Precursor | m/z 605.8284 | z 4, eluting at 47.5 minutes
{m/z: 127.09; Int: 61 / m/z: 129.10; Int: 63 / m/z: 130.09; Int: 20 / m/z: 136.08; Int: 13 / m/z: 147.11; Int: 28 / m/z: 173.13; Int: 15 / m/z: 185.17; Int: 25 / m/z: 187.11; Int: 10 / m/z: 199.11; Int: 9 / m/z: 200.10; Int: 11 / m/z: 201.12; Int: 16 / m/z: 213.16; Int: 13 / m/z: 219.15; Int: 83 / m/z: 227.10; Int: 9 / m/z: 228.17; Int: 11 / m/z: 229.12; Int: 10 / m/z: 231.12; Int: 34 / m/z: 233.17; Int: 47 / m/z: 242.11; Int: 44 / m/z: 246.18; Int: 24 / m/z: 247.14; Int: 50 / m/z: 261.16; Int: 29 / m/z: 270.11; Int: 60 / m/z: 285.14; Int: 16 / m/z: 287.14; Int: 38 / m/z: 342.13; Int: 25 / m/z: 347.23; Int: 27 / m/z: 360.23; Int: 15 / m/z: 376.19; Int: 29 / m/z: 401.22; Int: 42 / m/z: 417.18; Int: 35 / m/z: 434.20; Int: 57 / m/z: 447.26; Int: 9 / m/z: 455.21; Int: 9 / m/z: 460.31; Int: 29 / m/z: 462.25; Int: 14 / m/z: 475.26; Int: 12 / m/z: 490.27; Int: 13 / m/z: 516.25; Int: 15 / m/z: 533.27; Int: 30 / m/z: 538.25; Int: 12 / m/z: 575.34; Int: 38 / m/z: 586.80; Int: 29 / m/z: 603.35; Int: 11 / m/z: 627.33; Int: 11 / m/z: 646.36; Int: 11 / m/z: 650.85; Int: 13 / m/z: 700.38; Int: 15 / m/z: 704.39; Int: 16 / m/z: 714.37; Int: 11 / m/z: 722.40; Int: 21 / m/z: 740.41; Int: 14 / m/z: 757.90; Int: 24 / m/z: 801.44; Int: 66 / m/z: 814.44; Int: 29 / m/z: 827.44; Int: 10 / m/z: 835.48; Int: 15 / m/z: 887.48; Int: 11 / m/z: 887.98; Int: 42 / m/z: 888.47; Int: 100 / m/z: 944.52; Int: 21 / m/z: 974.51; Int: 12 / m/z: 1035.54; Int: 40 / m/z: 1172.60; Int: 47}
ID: DK(carb)FVIFLDVKHFSPEDLTVK - favoured, 65%; or (carb)-DKFVIFLDVKHFSPEDLTVK - outside chance, 25%
Localization is not certain.
From protein: Alpha-crystallin A chain (CRYAA, P02489)
Species: Homo sapiens
Observed mass: 2419.284 Da
Fragment assignments (top candidate):
mz,ion
129.10,y1-H2O
130.09,y1-NH3
147.11,y1
173.13,TV-CO internal
185.17,VI-CO internal
199.11,PE-CO internal
201.12,TV internal
213.16,VI internal
219.15,FV-CO internal
227.10,PE internal
228.17,y2-H2O
229.12,LD internal
233.17,IF-CO internal
246.18,y2
247.14,FV internal
261.16,IF internal
270.11,b2-NH3
285.14,HF internal
287.14,b2
342.13,PED internal
347.23,y3
360.23,FVI internal
376.19,FLD internal
401.22,y7^2
417.18,b3-NH3
434.20,b3
455.21,PEDL internal
460.31,y4
475.26,FLDV internal
516.25,b4-NH3
533.27,b4
575.34,y5
586.80,y10^2
646.36,b5
650.85,y11^2
700.38,y12^2
704.39,y6
757.90,y13^2
801.44,y7
814.44,y14^2
887.98,y15^2
888.47,y8
944.52,y16^2
1035.54,y9
1172.60,y10

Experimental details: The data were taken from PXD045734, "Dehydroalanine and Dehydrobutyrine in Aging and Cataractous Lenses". Sampled organism(s): Homo sapiens. Experimental condition: material: lens fiber cells; extract: urea-soluble fraction. Protein digestion was performed with trypsin. Spectra were acquired by HCD fragmentation; the instrument was Q Exactive.